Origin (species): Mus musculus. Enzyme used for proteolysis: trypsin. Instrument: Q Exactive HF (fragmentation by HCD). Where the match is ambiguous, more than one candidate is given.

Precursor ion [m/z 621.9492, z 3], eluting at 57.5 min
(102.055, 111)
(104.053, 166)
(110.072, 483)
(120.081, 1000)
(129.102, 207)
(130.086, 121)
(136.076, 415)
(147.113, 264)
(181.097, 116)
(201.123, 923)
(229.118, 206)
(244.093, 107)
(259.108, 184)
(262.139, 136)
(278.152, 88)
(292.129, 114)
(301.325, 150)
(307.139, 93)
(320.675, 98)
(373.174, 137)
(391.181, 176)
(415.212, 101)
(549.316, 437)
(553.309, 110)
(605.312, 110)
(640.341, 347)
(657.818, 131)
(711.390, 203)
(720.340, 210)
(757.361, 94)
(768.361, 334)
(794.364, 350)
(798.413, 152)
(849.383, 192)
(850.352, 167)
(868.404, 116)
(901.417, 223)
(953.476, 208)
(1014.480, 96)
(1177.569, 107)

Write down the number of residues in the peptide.
16 amino acid residues.

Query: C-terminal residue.
Lysine, i.e. K.

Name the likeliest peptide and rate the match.
[Acetyl]-SFGSEHYLCSASSYRK
Probability: 99%
Lower-ranked matches: -

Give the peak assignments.
102.055 [a(1)]; 110.072 [imm(H)]; 120.081 [imm(F)]; 129.102 [y(1)-H2O]; 130.086 [y(1)-NH3]; 136.076 [imm(Y)]; 147.113 [y(1)]; 259.108 [b(2)-H2O]; 292.129 [int FGS]; 320.675 [y(5)^2]; 553.309 [y(4)]; 640.341 [y(5)]; 657.818 [y(11)^2]; 794.364 [y(14)^2]; 798.413 [y(7)]; 901.417 [y(8)]; 1177.569 [y(10)]